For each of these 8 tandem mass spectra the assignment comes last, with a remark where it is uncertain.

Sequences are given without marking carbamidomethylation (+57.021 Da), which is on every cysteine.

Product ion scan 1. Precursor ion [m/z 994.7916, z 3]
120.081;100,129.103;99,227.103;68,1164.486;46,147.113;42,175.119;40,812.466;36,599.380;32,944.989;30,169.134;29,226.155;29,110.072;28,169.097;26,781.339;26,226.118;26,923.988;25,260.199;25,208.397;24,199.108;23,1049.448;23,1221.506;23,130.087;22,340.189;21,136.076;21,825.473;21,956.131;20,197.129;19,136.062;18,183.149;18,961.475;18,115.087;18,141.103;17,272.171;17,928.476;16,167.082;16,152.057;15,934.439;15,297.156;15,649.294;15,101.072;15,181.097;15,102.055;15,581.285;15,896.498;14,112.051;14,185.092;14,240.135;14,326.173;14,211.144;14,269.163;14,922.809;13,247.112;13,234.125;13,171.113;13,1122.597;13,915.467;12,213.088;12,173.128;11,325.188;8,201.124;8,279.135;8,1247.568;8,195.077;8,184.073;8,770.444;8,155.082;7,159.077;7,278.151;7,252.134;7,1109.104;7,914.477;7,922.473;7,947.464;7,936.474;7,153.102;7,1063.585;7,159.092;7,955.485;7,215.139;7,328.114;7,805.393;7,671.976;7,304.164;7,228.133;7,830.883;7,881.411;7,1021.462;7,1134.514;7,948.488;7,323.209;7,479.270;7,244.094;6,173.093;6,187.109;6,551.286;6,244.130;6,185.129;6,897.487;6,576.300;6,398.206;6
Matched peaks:
- 147.113: y1
- 260.199: y2
- 599.380: y5
- 825.473: y7
- 896.498: y8
- 649.294: b5
- 805.393: b7
- 934.439: b8
- 1049.448: b9
- 1164.486: b10
- 1221.506: b11
- 781.339: b14^2
- 830.883: b15^2
- 881.411: b16^2
- 129.103: y1-H2O
- 130.087: y1-NH3
- 1021.462: a9
- 340.189: int PEI
- 398.206: int DGPK
- 102.055: Imm-E
- 120.081: Imm-F
Proposed peptide: SFREEGVEDDGPKDVTGTS(ph)APEPEILK, 65%; alternatively SFREEGVEDDGPKDVTGT(ph)SAPEPEILK, 25%; alternatively SFREEGVEDDGPKDVT(ph)GTSAPEPEILK, 10%

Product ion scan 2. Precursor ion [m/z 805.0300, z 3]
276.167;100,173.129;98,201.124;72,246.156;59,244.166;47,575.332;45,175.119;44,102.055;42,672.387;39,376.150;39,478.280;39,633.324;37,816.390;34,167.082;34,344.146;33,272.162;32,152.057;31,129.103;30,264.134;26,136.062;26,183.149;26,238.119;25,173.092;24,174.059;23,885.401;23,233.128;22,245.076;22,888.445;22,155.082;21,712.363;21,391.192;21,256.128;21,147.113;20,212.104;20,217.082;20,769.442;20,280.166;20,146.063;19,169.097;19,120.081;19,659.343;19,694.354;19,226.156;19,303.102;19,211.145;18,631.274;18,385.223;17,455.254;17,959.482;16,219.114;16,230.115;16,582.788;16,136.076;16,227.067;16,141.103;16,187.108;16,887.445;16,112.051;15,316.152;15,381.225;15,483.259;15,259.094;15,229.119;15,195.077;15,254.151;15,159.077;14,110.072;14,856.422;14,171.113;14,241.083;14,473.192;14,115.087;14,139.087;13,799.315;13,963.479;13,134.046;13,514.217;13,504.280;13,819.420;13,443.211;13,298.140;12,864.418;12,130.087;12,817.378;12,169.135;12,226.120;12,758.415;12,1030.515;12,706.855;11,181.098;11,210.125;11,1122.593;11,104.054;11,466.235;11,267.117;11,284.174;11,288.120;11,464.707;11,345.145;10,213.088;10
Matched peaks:
- 175.119: y1
- 246.156: y2
- 181.098: y3^2
- 816.390: y7
- 201.124: b2
- 272.162: b3
- 473.192: y4-NH3
- 885.401: y8-H3PO4
- 443.211: y8-H3PO4^2
- 254.151: b3-H2O
- 1122.593: b12-H3PO4
- 173.129: a2
- 244.166: a3
- 483.259: int PLSAN
- 102.055: Imm-E
Proposed peptide: SIATPLSANPTS(ph)PIS(ph)PTQEDAR, 55%; alternatively SIATPLSANPT(ph)SPIS(ph)PTQEDAR, 20%; alternatively SIAT(ph)PLSANPTSPIS(ph)PTQEDAR, 10%; alternatively SIATPLS(ph)ANPTSPIS(ph)PTQEDAR, 5%

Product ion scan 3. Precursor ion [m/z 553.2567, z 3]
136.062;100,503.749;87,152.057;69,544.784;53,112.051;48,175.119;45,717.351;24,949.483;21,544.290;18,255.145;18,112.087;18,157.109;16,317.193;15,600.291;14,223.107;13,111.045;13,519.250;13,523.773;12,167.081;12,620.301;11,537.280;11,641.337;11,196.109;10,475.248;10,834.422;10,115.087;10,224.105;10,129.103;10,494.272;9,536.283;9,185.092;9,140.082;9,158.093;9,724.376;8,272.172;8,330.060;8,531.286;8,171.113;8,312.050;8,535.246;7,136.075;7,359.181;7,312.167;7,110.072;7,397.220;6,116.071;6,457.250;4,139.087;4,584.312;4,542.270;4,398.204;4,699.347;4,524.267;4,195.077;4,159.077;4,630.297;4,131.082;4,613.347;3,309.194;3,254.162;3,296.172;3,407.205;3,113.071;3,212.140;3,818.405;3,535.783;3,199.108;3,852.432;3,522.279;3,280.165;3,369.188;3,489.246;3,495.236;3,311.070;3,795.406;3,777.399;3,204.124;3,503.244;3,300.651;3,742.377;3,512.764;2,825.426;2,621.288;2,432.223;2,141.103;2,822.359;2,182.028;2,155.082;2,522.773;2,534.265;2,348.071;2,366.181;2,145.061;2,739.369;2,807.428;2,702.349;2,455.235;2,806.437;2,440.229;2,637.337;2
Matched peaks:
- 175.119: y1
- 317.193: y3
- 432.223: y4
- 519.250: y5
- 620.301: y6
- 717.351: y7
- 359.181: y7^2
- 818.405: y8
- 159.077: b2
- 157.109: y1-H2O
- 158.093: y1-NH3
- 699.347: y7-H2O
- 455.235: b5-H2O
- 542.270: b6-H3PO4
- 641.337: b7-H3PO4
- 742.377: b8-H3PO4
- 822.359: b8-H2O
- 131.082: a2
- 112.087: Imm-R-NH3
Proposed peptide: SASRAS(ph)VTTPTSDAAR, 45%; alternatively SAS(ph)RASVTTPTSDAAR, 30%; alternatively S(ph)ASRASVTTPTSDAAR, 15%; alternatively SASRASVT(ph)TPTSDAAR, 5%

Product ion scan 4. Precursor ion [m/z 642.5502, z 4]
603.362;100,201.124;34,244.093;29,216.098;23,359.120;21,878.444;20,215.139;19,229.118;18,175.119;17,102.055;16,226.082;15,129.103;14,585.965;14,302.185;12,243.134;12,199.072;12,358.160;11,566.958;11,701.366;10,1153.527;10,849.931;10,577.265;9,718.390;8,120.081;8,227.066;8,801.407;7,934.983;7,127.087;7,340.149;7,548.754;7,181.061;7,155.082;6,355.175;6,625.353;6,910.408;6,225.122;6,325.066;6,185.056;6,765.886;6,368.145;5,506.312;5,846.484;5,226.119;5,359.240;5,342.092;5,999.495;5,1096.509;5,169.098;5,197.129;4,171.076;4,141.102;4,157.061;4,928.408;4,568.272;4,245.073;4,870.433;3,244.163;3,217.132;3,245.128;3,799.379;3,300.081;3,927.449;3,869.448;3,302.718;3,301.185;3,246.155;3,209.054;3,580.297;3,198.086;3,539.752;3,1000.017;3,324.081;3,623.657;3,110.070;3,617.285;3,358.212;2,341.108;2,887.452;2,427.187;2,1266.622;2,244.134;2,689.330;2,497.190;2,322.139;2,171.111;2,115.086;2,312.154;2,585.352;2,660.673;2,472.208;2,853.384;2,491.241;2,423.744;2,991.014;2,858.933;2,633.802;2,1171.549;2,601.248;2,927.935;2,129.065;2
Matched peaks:
- 175.119: y1
- 246.155: y2
- 359.240: y3
- 506.312: y4
- 603.362: y5
- 302.185: y5^2
- 718.390: y6
- 846.484: y7
- 423.744: y7^2
- 244.093: b2
- 359.120: b3
- 472.208: b4
- 601.248: b5
- 701.366: y6-NH3
- 765.886: y14-H3PO4^2
- 801.407: y15-H3PO4^2
- 849.931: y16-H3PO4^2
- 878.444: y17-H3PO4^2
- 934.983: y18-H3PO4^2
- 226.082: b2-H2O
- 227.066: b2-NH3
- 341.108: b3-H2O
- 342.092: b3-NH3
- 216.098: a2
- 127.087: int GP-CO
- 141.102: int PA-CO
- 155.082: int GP
- 169.098: int PA
- 171.111: int LG
- 201.124: int DI-CO
- 215.139: int IE-CO
- 217.132: int PF-CO
- 225.122: int IE-H2O
- 226.119: int GPA
- 229.118: int DI
- 243.134: int IE
- 245.128: int PF
- 340.149: int EDI-H2O
- 358.160: int EDI
- 358.212: int PFL
- 102.055: Imm-E
- 120.081: Imm-F
Proposed peptide: NEDIELGPAEGRGS(ph)TDKDPFLAR, 65%; alternatively NEDIELGPAEGRGST(ph)DKDPFLAR, 30%

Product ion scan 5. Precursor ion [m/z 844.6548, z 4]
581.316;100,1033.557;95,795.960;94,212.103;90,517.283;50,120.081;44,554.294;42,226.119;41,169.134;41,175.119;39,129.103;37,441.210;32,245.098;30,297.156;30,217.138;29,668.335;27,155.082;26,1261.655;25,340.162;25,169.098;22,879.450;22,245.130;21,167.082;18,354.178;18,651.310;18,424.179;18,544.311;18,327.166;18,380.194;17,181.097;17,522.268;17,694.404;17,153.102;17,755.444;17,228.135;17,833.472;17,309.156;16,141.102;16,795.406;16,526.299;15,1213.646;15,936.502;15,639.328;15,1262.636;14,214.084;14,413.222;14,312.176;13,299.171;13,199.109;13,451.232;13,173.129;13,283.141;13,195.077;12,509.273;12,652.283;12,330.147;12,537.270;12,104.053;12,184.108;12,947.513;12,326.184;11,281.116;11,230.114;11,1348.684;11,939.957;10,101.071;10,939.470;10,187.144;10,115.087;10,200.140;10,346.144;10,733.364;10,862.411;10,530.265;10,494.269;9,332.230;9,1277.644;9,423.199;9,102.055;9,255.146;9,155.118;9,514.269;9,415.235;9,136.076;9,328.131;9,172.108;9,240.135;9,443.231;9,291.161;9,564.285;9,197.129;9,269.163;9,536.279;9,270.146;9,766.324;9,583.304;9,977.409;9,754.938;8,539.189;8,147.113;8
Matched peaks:
- 175.119: y1
- 312.176: y2
- 413.222: y3
- 581.316: y5
- 291.161: y5^2
- 694.404: y6
- 936.502: y9
- 1033.557: y10
- 517.283: y10^2
- 1277.644: y12
- 639.328: y12^2
- 939.470: y18^2
- 539.189: b5
- 652.283: b6
- 766.324: b7
- 977.409: b9
- 564.285: y5-NH3
- 1213.646: y12-CH4SO
- 214.084: b3-H3PO4
- 327.166: b4-H3PO4
- 441.210: b5-H3PO4
- 554.294: b6-H3PO4
- 668.335: b7-H3PO4
- 212.103: int GPG
- 226.119: int PAG
- 240.135: int AAP
- 270.146: int APT
- 283.141: int NPA
- 297.156: int PGAA
- 299.171: int GQL
- 309.156: int PNP
- 330.147: int PTM
- 340.162: int NPAG
- 380.194: int PNPA
- 423.199: int NPNP
- 443.231: int PTMI
- 451.232: int PAGPGA
- 514.269: int PTMIA
- 101.071: Imm-Q
- 104.053: Imm-M
Proposed peptide: SGS(ph)LNINPNPAGPGAAPTMIASPM(ox)PGGQLPATHR, 35%; alternatively SGS(ph)LNINPNPAGPGAAPTM(ox)IASPMPGGQLPATHR, 30%; alternatively S(ph)GSLNINPNPAGPGAAPTMIASPM(ox)PGGQLPATHR, 25%

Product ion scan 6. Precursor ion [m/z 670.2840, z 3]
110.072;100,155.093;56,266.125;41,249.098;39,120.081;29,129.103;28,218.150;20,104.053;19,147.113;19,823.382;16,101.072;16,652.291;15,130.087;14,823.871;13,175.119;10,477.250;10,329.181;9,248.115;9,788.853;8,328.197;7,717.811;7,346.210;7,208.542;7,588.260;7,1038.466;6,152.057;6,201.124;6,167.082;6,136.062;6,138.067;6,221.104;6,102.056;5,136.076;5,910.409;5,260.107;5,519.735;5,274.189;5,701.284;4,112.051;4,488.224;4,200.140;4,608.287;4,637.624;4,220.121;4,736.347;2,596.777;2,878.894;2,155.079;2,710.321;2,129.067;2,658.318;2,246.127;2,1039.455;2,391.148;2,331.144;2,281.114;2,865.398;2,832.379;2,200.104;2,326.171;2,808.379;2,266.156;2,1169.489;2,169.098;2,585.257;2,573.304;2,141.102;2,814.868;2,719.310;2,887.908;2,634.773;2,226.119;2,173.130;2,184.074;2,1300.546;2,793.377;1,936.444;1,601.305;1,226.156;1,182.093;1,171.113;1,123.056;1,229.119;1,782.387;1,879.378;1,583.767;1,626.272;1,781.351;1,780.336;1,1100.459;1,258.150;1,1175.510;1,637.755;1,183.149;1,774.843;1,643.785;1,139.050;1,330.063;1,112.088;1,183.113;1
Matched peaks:
- 147.113: y1
- 218.150: y2
- 346.210: y3
- 477.250: y4
- 608.287: y5
- 736.347: y6
- 865.398: y7
- 266.125: b2
- 182.093: b3^2
- 701.284: b12^2
- 129.103: y1-H2O
- 130.087: y1-NH3
- 200.140: y2-H2O
- 201.124: y2-NH3
- 328.197: y3-H2O
- 329.181: y3-NH3
- 774.843: y14-H3PO4^2
- 823.382: y15-H3PO4^2
- 248.115: b2-H2O
- 249.098: b2-NH3
- 488.224: b9-H3PO4^2
- 1175.510: b11-H3PO4
- 588.260: b11-H3PO4^2
- 652.291: b12-H3PO4^2
- 717.811: b13-H3PO4^2
- 637.624: precursor-H3PO4^3
- 200.104: int QA
- 226.119: int QP
- 260.107: int QM
- 331.144: int MQA
- 391.148: int QMM
- 101.072: Imm-Q
- 102.056: Imm-E
- 104.053: Imm-M
- 110.072: Imm-H
- 112.088: Imm-R-NH3
Proposed peptide: HQPSRGS(ph)NEAEQMMQAK, 50%; alternatively HQPS(ph)RGSNEAEQMMQAK, 45%

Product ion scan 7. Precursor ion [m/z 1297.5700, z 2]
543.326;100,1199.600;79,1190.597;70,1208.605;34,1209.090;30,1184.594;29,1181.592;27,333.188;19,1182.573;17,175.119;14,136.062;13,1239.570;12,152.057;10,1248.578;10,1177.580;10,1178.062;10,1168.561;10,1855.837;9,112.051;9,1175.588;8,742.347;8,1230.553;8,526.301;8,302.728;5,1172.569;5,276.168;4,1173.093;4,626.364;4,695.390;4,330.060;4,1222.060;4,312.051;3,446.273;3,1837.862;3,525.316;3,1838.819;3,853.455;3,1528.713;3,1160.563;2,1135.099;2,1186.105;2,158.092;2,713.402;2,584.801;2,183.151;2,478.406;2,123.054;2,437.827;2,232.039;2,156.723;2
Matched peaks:
- 175.119: y1
- 276.168: y2
- 333.188: y3
- 446.273: y4
- 543.326: y5
- 742.347: b7
- 158.092: y1-NH3
- 525.316: y5-H2O
- 526.301: y5-NH3
- 626.364: y6-H3PO4
- 713.402: y7-H3PO4
- 1248.578: precursor-H3PO4^2
Proposed peptide: ENTSGPRPYAQTGVS(ph)GTST(ph)PIGTR, 30%; alternatively ENTSGPRPYAQT(ph)GVSGTST(ph)PIGTR, 25%; alternatively ENTSGPRPYAQTGVSGT(ph)ST(ph)PIGTR, 10%; alternatively ENTSGPRPY(ph)AQTGVSGTST(ph)PIGTR, 5%

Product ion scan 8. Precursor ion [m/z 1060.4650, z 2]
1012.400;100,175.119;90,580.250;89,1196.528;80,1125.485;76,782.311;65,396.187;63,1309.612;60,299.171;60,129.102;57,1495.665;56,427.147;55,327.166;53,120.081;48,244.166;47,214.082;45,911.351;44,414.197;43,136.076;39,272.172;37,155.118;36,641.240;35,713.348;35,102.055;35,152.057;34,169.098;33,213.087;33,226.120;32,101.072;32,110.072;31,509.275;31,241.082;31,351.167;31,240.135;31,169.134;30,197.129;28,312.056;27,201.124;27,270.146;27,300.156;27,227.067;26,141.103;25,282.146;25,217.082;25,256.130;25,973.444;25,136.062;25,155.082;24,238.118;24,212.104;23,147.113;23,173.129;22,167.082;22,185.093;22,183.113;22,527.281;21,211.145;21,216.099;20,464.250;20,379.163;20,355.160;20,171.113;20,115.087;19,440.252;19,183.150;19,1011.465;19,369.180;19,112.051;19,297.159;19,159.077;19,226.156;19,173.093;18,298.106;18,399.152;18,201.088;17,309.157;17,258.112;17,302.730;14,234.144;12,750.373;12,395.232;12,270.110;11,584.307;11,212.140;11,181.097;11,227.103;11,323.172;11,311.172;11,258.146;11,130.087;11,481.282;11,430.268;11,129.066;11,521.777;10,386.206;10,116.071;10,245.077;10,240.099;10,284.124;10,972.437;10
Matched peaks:
- 175.119: y1
- 580.250: y5
- 782.311: y7
- 911.351: y8
- 1012.400: y9
- 1125.485: y10
- 1196.528: y11
- 1309.612: y12
- 1495.665: y14
- 312.056: b3
- 214.082: b3-H3PO4
- 327.166: b4-H3PO4
- 414.197: b5-H3PO4
- 527.281: b6-H3PO4
- 584.307: b7-H3PO4
- 713.348: b8-H3PO4
- 240.135: int SLG-H2O
- 258.146: int SLG
- 282.146: int LGE-H2O
- 300.156: int LGE
- 102.055: Imm-E
Proposed peptide: SGS(ph)ISLGELALTESDCSSAR, 50%; alternatively S(ph)GSISLGELALTESDCSSAR, 35%; alternatively SGSIS(ph)LGELALTESDCSSAR, 15%

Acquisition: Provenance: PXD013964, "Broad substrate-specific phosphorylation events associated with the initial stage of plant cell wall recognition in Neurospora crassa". organism=Neurospora crassa. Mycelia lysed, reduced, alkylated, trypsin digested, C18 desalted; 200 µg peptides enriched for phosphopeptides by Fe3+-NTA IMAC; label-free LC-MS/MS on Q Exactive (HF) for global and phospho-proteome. Recorded for this sample: strain: FGSC 2489; genotype: wild type; medium: Vogel's salts, pre-grown on 2% sucrose; treatment: cellobiose; dose: 0.5%; time: 2 minute; extract: IMAC phosphopeptide enrichment. The protease here was trypsin.